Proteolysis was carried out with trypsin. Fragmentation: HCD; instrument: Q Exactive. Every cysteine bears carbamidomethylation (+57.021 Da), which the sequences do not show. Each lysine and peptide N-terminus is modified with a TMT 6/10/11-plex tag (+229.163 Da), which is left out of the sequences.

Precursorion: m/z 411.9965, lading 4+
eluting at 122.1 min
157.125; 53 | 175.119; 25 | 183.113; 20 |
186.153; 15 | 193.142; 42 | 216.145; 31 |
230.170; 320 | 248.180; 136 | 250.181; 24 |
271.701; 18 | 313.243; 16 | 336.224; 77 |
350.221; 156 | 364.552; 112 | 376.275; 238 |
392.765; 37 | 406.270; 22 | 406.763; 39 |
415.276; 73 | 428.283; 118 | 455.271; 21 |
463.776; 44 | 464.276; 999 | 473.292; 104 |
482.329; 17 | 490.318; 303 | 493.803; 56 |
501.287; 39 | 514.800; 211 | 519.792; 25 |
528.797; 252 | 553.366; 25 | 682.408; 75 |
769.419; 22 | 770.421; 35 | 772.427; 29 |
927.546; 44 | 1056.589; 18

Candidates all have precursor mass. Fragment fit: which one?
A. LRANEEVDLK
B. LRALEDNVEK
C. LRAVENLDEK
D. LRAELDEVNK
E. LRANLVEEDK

Result: D, LRAELDEVNK. Matched fragment ions of the b and y series: 2 for A, 5 for B, 2 for C, 9 for D and 2 for E.

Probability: 99%
Assignments: 376.275: y1, 490.318: y2, 250.181: b2^2, 350.221: b4^2, 406.763: b5^2, 927.546: b6, 464.276: b6^2, 1056.589: b7, 528.797: b7^2, 473.292: y2-NH3, 482.329: b2-NH3, 553.366: b3-NH3, 682.408: b4-NH3, 455.271: b6-H2O^2, 519.792: b7-H2O^2, 230.170: intact tag